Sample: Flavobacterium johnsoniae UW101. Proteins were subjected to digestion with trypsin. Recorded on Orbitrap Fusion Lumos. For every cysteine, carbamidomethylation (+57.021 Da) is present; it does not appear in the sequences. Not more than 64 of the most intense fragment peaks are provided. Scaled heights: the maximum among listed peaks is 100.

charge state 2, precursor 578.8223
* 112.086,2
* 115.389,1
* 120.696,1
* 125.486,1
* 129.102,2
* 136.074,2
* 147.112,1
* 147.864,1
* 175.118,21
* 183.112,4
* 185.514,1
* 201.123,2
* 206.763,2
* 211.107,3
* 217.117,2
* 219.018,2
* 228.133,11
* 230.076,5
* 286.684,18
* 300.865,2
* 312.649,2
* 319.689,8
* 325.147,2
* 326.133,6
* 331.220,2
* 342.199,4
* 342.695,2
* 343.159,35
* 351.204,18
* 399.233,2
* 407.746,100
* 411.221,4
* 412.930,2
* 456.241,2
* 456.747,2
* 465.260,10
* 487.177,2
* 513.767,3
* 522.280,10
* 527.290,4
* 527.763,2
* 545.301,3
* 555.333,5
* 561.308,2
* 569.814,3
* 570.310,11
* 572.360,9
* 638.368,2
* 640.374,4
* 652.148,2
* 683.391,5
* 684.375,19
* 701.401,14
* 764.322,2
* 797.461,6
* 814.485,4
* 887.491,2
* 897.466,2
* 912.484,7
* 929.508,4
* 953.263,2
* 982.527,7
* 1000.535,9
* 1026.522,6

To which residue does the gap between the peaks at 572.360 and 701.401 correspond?
Gap 129.041: glutamine (Q) with deamidation, residue mass 129.043.

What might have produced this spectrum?
LNDLQ[+0.9840]GALRR, confident

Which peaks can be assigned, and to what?
y_1	175.118
y_2	331.220
y_5	572.360
y_5++	286.684
y_6	701.401
y_6++	351.204
y_7	814.485
y_7++	407.746
y_8	929.508
y_8++	465.260
y_9++	522.280
b_2	228.133
b_3	343.159
b_4	456.241
b_9	982.527
y_5-NH3	555.333
y_6-NH3	684.375
y_6-NH3++	342.695
y_7-NH3	797.461
y_7-NH3++	399.233
y_8-NH3	912.484
y_8-NH3++	456.747
y_9-NH3	1026.522
y_9-NH3++	513.767
b_2-NH3	211.107
b_3-H2O	325.147
b_3-NH3	326.133
precursor-H2O++	569.814
precursor-NH3++	570.310
int(ND)	230.076
immonium R-NH3	112.086

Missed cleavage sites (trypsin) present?
The missed-cleavage count is 1, with no cut after R9.

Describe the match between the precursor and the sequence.
Calc. m/z 578.8253, error -5.2 ppm.

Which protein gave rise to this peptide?
DNA-directed RNA polymerase subunit beta (rpoB, A5FIJ3), residues 1005 to 1014.

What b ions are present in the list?
b2, b3, b4 and b9.